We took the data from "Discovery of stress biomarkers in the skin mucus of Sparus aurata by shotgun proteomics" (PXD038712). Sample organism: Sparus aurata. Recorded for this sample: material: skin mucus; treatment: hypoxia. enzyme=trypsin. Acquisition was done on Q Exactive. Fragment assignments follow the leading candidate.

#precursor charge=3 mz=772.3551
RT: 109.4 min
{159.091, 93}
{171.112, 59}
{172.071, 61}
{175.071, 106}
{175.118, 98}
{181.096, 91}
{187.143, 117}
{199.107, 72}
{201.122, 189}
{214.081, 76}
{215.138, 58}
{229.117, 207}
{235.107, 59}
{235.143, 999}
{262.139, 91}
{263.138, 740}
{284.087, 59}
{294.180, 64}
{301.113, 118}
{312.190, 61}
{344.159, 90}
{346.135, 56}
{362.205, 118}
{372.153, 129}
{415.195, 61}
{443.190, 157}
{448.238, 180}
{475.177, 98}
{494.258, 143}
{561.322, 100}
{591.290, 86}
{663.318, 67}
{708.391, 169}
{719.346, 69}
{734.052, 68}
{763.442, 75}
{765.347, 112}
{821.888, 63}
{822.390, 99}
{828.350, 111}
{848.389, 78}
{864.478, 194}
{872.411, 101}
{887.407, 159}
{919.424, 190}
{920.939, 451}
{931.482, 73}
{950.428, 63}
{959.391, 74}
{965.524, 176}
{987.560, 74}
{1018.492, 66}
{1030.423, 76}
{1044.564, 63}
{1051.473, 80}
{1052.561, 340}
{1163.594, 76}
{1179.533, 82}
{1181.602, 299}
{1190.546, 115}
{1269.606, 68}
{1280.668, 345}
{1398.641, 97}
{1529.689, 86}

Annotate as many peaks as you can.
b2 at 175.071, y3^2 at 199.107, b3-H2O at 214.081, b4 at 346.135, b5 at 475.177, y4 at 494.258, y6 at 763.442, y12^2 at 765.347, y13^2 at 821.888, y13^2+i at 822.390, y14^2 at 872.411, y15^2 at 920.939, y10 at 1269.606, y11 at 1398.641, y12 at 1529.689

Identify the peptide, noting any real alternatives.
1) SSGNEPTLMEDEFDRLPSYK - 99%
Likely also present: YVVESTGVFLSVDK (2+), giving y2 at 262.139, b2 at 263.138, b3 at 362.205, y4 at 448.238, y5 at 561.322, y6 at 708.391, y8 at 864.478, y9 at 965.524, y10 at 1052.561, y11 at 1181.602, y12 at 1280.668